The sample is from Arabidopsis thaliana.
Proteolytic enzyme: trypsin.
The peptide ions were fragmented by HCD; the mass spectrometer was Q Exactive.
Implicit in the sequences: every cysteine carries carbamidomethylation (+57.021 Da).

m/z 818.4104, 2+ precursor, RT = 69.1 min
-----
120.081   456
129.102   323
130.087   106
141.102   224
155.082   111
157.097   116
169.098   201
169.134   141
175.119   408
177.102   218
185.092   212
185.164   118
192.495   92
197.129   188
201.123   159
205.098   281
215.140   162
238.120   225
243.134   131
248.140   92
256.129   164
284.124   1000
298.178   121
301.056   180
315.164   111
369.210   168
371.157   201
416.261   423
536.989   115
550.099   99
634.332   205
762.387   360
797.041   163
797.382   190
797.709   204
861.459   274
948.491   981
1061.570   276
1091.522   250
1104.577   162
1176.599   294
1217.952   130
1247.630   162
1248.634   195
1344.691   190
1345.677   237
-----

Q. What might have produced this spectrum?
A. GFSPADISVQW[Dioxidation]LQR (90%)

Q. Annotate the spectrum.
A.
284.12  int PAD
948.49  y(7)
120.08  F immonium
416.26  y(3)
175.12  y(1)
762.39  y(5)
1176.60  y(9)
205.10  b(2)
1061.57  y(8)
861.46  y(6)
238.12  int SPA-H2O
141.10  int PA-CO
177.10  a(2)
185.09  int SP
634.33  y(4)
371.16  int SPAD
169.10  int PA
1248.63  y(10) isotope
1344.69  y(11)
256.13  int SPA
1247.63  y(10)
201.12  int IS
157.10  int SP-CO
315.16  int SVQ